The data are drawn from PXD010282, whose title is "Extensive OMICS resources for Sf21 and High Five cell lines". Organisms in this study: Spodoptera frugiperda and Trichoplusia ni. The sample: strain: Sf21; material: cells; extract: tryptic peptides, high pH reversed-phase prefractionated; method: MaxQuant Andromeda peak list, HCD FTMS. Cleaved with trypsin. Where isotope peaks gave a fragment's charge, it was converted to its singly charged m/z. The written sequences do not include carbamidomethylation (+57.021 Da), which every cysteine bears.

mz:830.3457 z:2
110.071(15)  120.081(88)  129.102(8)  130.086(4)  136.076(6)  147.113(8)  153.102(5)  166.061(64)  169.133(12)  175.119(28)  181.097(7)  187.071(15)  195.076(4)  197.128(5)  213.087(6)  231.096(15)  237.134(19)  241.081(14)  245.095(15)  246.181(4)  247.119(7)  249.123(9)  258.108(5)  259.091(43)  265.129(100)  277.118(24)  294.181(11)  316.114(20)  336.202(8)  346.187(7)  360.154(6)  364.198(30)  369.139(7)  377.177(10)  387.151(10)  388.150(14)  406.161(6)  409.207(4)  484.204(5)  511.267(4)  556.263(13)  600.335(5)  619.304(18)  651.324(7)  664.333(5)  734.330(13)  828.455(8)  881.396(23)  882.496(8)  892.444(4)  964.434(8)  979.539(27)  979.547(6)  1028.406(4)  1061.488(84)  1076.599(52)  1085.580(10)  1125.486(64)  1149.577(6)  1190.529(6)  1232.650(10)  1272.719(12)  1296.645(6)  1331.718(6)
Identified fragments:
| m/z | ion |
|---|---|
| 175.119 | y1 +R |
| 377.177 | y3 +SD |
| 619.304 | y5 +EL |
| 734.330 | y6 +D |
| 881.396 | y7 +F |
| 1125.486 | y9 +PM[Oxidation] |
| 259.091 | b2 +EE |
| 406.161 | b3 +F |
| 360.154 | y3-17 |
| 964.434 | y8-64 |
| 1061.488 | y9-64 |
| 1190.529 | y10-64 |
| 241.081 | b2-18 |
| 388.150 | b3-18 |
| 231.096 | a2 |
| 120.081 | Imm-F |
Shortlist:
1) EEFEPM[Oxidation]FDELSDR [99%]
Modifications: oxidation on M6 | Elemental formula: C71H102N16O28S | Precursor error: -0.1 ppm | Cleavages seen: 8 of 12 | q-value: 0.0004 | Protein: Nucleolar protein 9 (LOC118277547, A0A9R0ERY4) | Species: Spodoptera frugiperda | Observed mass: 1658.677 Da | Order taken from the database: P5-M6, E9-L10, S11-D12